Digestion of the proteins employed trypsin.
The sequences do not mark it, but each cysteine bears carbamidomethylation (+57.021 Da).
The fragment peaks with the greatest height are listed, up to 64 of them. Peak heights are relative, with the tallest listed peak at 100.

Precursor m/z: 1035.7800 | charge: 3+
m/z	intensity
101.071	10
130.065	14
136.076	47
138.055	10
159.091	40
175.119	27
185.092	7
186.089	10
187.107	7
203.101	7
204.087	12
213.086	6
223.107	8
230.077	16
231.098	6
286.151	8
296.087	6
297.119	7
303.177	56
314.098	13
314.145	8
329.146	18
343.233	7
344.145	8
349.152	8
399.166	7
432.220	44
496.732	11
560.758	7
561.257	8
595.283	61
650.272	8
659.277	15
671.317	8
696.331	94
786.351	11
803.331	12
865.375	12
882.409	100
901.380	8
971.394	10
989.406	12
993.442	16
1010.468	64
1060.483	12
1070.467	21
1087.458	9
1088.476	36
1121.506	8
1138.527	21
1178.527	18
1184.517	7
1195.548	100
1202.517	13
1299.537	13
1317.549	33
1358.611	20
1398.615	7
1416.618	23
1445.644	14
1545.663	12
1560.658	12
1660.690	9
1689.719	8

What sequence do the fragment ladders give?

The uncharged mass of the precursor at m/z 1035.7800 (3+) is 3104.318 Da.

Beginning at water plus a proton (19.018), read the y ions from the C-terminus:
y1 175.119: +156.101 = R
y2 303.177: +128.058 = Q
y3 432.220: +129.043 = E
y4 595.283: +163.063 = Y
y5 696.331: +101.048 = T
y6 882.409: +186.078 = W
y7 1010.468: +128.059 = Q
y8 1138.527: +128.059 = Q
y9 1195.548: +57.021 = G
y10 1358.611: +163.063 = Y
y11 1445.644: +87.033 = S
y12 1560.658: +115.014 = D
y13 1689.719: +129.061 = E
Subtract the last y ion from the whole peptide (MH+): 1415.61 = a gap of unknown composition

Start at 1.007 (a proton) and follow the b series from the N-terminus:
b2 231.098: +230.091 = a gap that may be E + T, or M + V (this step gives no order)
b(n) 803.331: +572.233 = a gap of unknown composition
b(n) 989.406: +186.075 = W
b(n) 1088.476: +99.070 = V
b(n) 1202.517: +114.041 = N
b(n) 1317.549: +115.032 = D
b(n) 1416.618: +99.069 = V
b(n) 1545.663: +129.045 = E
b(n) 1660.690: +115.027 = D

Result: <230.091><572.233>WVNDVEDSYGQQWTYEQR, incomplete where a mass is shown.

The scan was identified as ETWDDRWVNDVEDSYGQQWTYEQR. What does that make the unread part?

ET accounts for the 230.091 gap (calc. 230.090).
WDDR accounts for the 572.233 gap (calc. 572.234).
Its calculated mass is 3104.317 Da, and the precursor gives 3104.318.

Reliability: 99%
Fragment annotation: Q immonium = 101.071 | Y immonium = 136.076 | W immonium = 159.091 | y1 = 175.119 | internal-GQ = 186.089 | a2 = 203.101 | b2-H2O = 213.086 | internal-ND = 230.077 | b2 = 231.098 | y2-NH3 = 286.151 | y2 = 303.177 | internal-GQQ = 314.145 | internal-VND = 329.146 | internal-DVE = 344.145 | internal-YGQ = 349.152 | b3-H2O = 399.166 | y3 = 432.220 | y7-H2O 2+ = 496.732 | y8-H2O 2+ = 560.758 | y8-NH3 2+ = 561.257 | y4 = 595.283 | b10-H2O 2+ = 650.272 | b10 2+ = 659.277 | y5 = 696.331 | b6 = 803.331 | y6-NH3 = 865.375 | y6 = 882.409 | b7-H2O = 971.394 | b7 = 989.406 | y7-NH3 = 993.442 | y7 = 1010.468 | a8 = 1060.483 | b8-H2O = 1070.467 | b8 = 1088.476 | y8-NH3 = 1121.506 | y8 = 1138.527 | y9-NH3 = 1178.527 | b9-H2O = 1184.517 | y9 = 1195.548 | b9 = 1202.517 | b10-H2O = 1299.537 | b10 = 1317.549 | y10 = 1358.611 | b11-H2O = 1398.615 | b11 = 1416.618 | y11 = 1445.644 | b12 = 1545.663 | y12 = 1560.658 | b13 = 1660.690 | y13 = 1689.719